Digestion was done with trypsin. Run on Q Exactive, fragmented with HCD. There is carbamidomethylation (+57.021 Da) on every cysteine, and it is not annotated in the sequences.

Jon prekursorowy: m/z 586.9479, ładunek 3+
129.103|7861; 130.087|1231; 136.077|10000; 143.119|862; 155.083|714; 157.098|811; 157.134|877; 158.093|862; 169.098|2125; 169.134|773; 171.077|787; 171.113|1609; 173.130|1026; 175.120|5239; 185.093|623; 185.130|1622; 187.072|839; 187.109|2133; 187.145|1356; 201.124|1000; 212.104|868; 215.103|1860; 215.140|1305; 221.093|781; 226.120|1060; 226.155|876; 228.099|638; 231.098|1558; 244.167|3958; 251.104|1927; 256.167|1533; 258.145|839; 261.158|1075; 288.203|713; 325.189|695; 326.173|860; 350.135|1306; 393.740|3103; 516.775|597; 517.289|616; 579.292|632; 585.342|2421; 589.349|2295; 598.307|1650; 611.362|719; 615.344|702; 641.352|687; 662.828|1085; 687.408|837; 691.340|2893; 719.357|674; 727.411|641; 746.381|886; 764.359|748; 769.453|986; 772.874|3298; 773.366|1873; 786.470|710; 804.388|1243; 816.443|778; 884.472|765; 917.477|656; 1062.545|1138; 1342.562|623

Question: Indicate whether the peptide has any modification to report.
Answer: Negative.

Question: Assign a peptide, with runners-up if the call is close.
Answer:
1. VDYGEYMDKNNVRR (0.99)

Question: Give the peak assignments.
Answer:
imm Y: 136.077
y1-NH3: 158.093
y1: 175.120
a2: 187.109
b2: 215.103
internal-YGE: 350.135
y6 2+: 393.740
y8 2+: 516.775
y9 2+: 598.307
y5-NH3: 641.352
y10 2+: 662.828
y11 2+: 691.340
y12-NH3 2+: 764.359
y6-NH3: 769.453
y12 2+: 772.874
y6: 786.470
y7-NH3: 884.472